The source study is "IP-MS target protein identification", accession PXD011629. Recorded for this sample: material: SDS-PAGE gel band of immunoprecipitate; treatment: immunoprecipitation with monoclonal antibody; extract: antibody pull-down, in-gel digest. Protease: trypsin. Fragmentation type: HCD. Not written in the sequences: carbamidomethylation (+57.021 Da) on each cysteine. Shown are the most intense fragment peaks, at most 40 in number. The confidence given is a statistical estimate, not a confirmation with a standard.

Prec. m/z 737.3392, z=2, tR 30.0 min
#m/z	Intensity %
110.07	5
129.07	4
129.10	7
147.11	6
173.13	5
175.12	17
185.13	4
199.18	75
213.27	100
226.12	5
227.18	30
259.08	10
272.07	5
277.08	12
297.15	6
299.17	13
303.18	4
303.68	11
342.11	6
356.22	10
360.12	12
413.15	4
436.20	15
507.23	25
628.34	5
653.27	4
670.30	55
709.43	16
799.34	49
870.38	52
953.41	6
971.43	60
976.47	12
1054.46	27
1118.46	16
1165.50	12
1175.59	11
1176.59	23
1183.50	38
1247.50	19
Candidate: LIEM(ox)TAEYACTR (99%)
Modified residues: oxidation on M4 | Chemical formula: C61H100N16O22S2 | Theoretical neutral mass: 1472.6640 Da | Precursor mass error: -0.1 ppm | Organism: Homo sapiens | Order taken from the database: C10-T11
Assigned peaks: 175.12 (y1); 436.20 (y3); 507.23 (y4); 670.30 (y5); 799.34 (y6); 870.38 (y7); 971.43 (y8); 1118.46 (y9); 1247.50 (y10); 227.18 (b2); 356.22 (b3); 653.27 (y5-NH3); 953.41 (y8-H2O); 1054.46 (y9-CH4SO); 1183.50 (y10-CH4SO); 199.18 (a2); 259.08 (int EM(ox)-H2O); 277.08 (int EM(ox))